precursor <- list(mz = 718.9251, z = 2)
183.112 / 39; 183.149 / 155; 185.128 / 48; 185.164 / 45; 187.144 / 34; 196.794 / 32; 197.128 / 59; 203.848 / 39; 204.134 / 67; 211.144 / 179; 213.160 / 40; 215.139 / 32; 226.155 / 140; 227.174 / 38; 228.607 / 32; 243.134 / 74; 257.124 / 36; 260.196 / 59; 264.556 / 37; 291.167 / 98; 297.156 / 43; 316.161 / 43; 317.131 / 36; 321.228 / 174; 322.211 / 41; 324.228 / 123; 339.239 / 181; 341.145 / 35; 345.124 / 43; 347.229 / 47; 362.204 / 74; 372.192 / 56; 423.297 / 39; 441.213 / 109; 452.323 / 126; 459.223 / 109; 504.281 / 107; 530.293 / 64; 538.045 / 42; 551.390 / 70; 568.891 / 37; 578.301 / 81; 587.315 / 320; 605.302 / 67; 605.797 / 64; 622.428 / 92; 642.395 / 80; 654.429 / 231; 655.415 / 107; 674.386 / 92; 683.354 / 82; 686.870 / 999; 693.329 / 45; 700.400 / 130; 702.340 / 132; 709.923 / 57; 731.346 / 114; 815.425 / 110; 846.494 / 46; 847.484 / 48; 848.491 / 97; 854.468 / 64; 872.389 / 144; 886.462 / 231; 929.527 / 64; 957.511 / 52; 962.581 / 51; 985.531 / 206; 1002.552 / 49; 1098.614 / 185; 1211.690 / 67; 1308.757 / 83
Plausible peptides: {"KPIIVAIDGPAASGK": "confident, 99%"}
Calculated mass: 1435.8399 Da
Precursor mass error: -2.9 ppm
Intensity explained: 39%
Bonds covered: 12 of 14
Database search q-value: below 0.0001
From protein: Cytidylate kinase (cmk, Q8KFN6)
Protein positions: 8-22
Species: Chlorobaculum tepidum
Measured neutral mass: 1435.836 Da
Marked peaks: {"y2": 204.134, "b2": 226.155, "y3": 291.167, "int GPAA": 297.156, "b3-H2O": 321.228, "b3-NH3": 322.211, "int PII": 324.228, "b3": 339.239, "int DGPA": 341.145, "y4": 362.204, "int PIIV": 423.297, "b4": 452.323, "y6": 530.293, "b5": 551.390, "y7": 587.315, "b6": 622.428, "y8": 702.340, "parent-H2O 2+": 709.923, "y9": 815.425, "y10": 886.462, "y11": 985.531, "y12": 1098.614, "y13": 1211.690, "y14": 1308.757}

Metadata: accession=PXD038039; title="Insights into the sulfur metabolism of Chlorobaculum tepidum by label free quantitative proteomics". The biological material was derived from Chlorobaculum tepidum TLS. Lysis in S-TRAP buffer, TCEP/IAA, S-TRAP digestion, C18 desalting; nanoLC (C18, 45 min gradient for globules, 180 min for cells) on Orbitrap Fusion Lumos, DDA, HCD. Sample details: material: whole cell lysate; time: 40 hours post incubation. The digestion used trypsin. Fragmentation: HCD.